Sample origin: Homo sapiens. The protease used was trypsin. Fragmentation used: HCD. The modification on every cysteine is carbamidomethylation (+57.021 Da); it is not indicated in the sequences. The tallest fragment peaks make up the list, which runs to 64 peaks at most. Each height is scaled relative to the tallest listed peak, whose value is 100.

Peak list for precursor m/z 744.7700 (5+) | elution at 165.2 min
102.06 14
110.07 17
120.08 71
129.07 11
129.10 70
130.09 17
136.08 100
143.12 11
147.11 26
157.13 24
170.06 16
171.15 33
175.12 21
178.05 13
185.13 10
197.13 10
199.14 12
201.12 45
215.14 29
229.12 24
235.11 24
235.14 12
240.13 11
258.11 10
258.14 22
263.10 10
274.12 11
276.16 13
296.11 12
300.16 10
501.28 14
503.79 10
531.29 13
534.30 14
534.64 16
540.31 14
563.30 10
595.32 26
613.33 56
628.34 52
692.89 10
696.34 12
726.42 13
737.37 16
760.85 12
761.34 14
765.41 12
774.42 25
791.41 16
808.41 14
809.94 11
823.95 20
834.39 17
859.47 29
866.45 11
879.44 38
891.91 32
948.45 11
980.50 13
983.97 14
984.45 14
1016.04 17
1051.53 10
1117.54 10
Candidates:
* EIVRDIKEKLCYVALDFEQ(deam)EMAMVASSSSLEK: leaning, 65%
* EIVRDIKEKLCYVALDFEQEMAMVASSSSLEK picked at isotope +1: doubtful, 25%
A deamidated peptide is hard to tell from a heavier isotope of the unmodified one.
Source protein: POTE ankyrin domain family member J (POTEJ, P0CG39)
Protein positions: 870-901
Organism: Homo sapiens
Neutral mass: 3718.814 Da
Fragment matches (top candidate): a1 = 102.06; immonium F = 120.08; y1-H2O = 129.10; y1-NH3 = 130.09; immonium Y = 136.08; y1 = 147.11; a2 = 215.14; y2-H2O = 258.14; y2 = 276.16; ALD internal = 300.16; y5 = 563.30; b5-H2O = 595.32; b5 = 613.33; b11(2+) = 692.89; b6 = 726.42; y7 = 737.37; b12-H2O(2+) = 765.41; b12(2+) = 774.42; y8 = 808.41; b13(2+) = 823.95; b14(2+) = 859.47